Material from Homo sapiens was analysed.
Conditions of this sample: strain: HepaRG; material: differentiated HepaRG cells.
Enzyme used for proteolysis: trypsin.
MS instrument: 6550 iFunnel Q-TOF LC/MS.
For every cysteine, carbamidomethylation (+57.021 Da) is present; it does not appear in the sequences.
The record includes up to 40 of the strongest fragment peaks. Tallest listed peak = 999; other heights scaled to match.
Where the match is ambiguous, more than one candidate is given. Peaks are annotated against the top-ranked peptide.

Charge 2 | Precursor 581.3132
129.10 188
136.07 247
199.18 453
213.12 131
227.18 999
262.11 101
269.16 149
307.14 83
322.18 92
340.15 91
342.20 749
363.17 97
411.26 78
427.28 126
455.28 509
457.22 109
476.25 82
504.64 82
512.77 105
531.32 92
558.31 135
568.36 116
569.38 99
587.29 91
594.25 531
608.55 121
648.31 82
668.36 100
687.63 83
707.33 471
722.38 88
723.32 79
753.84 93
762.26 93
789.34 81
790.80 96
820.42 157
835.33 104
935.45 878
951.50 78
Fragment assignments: 129.10 (y1-H2O+), 199.18 (a2+), 227.18 (b2+), 307.14 (y2+), 342.20 (b3+), 455.28 (b4+), 568.36 (b5+), 594.25 (y5+), 707.33 (y6+), 820.42 (y7+), 935.45 (y8+)
Suggested sequence: ILDILGETCK
Chance of being right: 99%
Calculated monoisotopic mass: 1160.6111 Da
Precursor mass error: +0.6 ppm
Intensity explained: 63%
Bonds covered: 5 of 9
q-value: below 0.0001